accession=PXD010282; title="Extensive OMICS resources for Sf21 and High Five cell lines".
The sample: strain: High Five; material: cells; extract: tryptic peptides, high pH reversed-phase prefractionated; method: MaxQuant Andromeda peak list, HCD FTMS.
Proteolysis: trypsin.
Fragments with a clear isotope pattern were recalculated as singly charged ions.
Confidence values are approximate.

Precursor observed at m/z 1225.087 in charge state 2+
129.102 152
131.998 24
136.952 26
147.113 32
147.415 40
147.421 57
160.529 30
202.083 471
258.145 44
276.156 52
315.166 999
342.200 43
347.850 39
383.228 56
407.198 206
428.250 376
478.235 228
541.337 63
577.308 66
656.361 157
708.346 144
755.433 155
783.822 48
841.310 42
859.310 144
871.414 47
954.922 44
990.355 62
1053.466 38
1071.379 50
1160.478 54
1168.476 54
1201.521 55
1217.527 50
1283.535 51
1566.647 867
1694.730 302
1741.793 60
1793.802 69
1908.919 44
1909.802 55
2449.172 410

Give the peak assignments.
- 147.113: y1 +K
- 276.156: y2 +E
- 407.198: y3 +M
- 478.235: y4 +A
- 577.308: y5 +V
- 708.346: y6 +M
- 1053.466: y9 +ETD
- 1168.476: y10 +D
- 1283.535: y11 +D
- 1566.647: y13 +PW
- 783.822: y13 2+
- 1694.730: y14 +K
- 1793.802: y15 +V
- 954.922: y16 2+ +D
- 202.083: b2 +SN
- 315.166: b3 +I
- 428.250: b4 +I
- 541.337: b5 +L
- 656.361: b6 +D
- 755.433: b7 +V
- 871.414: b15 2+
- 129.102: y1-H2O
- 258.145: y2-H2O
- 2449.172: parent
- 342.200: ILD internal

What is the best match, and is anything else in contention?
SNIILDVKPWDDETDMVAMEK (prob. 0.99)